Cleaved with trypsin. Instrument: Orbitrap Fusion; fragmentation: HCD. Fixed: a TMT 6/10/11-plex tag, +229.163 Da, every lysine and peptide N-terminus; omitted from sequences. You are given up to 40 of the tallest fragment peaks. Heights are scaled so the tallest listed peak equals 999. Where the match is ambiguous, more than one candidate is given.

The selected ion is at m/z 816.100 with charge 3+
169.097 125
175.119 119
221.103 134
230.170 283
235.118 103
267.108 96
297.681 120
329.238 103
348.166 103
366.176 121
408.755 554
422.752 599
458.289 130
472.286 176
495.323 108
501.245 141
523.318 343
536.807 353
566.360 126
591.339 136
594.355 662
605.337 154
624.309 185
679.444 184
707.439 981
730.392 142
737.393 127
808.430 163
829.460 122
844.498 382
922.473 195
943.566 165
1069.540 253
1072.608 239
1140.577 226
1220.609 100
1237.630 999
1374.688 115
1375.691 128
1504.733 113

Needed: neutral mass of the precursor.
The value is 2445.278 Da, the product of (m/z − 1.00728) and 3.

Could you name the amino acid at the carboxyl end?
The residue is arginine (R).

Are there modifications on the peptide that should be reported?
No.

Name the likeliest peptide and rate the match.
1. VGHALHVEHPAFNAITFSNR (99%)

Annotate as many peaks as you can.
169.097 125 int(PA)
175.119 119 y1+
221.103 134 ?
230.170 283 cleaved tag
235.118 103 int(HP)
267.108 96 int(EH)
297.681 120 b4++
329.238 103 b1+
348.166 103 int(HVE-H2O)
366.176 121 int(HVE)
408.755 554 ?
422.752 599 b6++
458.289 130 ?
472.286 176 b7++
495.323 108 a3+
501.245 141 int(PAFNA)
523.318 343 b3+
536.807 353 b8++
566.360 126 a4+
591.339 136 ?
594.355 662 b4+
605.337 154 b9++
624.309 185 y5+
679.444 184 a5+
707.439 981 b5+
730.392 142 ?
737.393 127 y6+
808.430 163 y7+
829.460 122 ?
844.498 382 b6+
922.473 195 y8+
943.566 165 b7+
1069.540 253 y9+
1072.608 239 b8+
1140.577 226 y10+
1220.609 100 y11-NH3+
1237.630 999 y11+
1374.688 115 y12+
1375.691 128 y12+ isotope
1504.733 113 ?